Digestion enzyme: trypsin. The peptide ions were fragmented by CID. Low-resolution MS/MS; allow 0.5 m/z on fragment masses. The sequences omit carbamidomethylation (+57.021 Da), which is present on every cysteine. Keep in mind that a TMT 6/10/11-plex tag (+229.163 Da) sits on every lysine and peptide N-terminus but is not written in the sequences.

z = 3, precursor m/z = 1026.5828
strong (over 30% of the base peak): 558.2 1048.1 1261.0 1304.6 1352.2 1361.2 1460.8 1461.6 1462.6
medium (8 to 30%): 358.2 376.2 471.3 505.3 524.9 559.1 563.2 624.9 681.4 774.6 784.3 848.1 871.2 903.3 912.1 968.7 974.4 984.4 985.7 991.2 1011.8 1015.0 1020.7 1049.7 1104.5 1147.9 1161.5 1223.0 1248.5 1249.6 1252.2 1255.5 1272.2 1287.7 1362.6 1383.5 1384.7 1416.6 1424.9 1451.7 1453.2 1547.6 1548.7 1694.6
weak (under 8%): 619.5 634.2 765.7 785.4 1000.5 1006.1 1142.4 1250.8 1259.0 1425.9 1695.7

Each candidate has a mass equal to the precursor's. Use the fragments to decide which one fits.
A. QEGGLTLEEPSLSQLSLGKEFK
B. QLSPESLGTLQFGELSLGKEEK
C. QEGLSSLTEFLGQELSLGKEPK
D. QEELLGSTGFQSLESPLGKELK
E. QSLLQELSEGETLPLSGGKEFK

QLSPESLGTLQFGELSLGKEEK, candidate B.

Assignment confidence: 0.99
Interpreted peaks:
| m/z | ion |
|---|---|
| 358.2 | b1 or y1-H2O |
| 376.2 | y1 |
| 471.3 | b2 |
| 505.3 | y2 |
| 524.9 | y5^2+ |
| 558.2 | b3 |
| 559.1 | b3 M+1 |
| 624.9 | y7^2+ |
| 634.2 | y3 |
| 681.4 | y8^2+ |
| 774.6 | y10^2+ |
| 784.3 | b5 |
| 848.1 | y11^2+ |
| 871.2 | b6 |
| 912.1 | y12^2+ |
| 968.7 | y13^2+ |
| 974.4 | y4-NH3 |
| 984.4 | b7 |
| 1020.7 | p-H2O^3+ |
| 1104.5 | y16^2+ |
| 1142.4 | b9 |
| 1147.9 | y17^2+ |
| 1161.5 | y6 |
| 1223.0 | b19^2+ |
| 1248.5 | y7 |
| 1249.6 | y7 M+1 |
| 1255.5 | b10 |
| 1261.0 | y19^2+ |
| 1287.7 | b20^2+ |
| 1304.6 | y20^2+ |
| 1352.2 | b21^2+ |
| 1361.2 | y21^2+ |
| 1383.5 | b11 |
| 1547.6 | y10 |
| 1548.7 | y10 M+1 |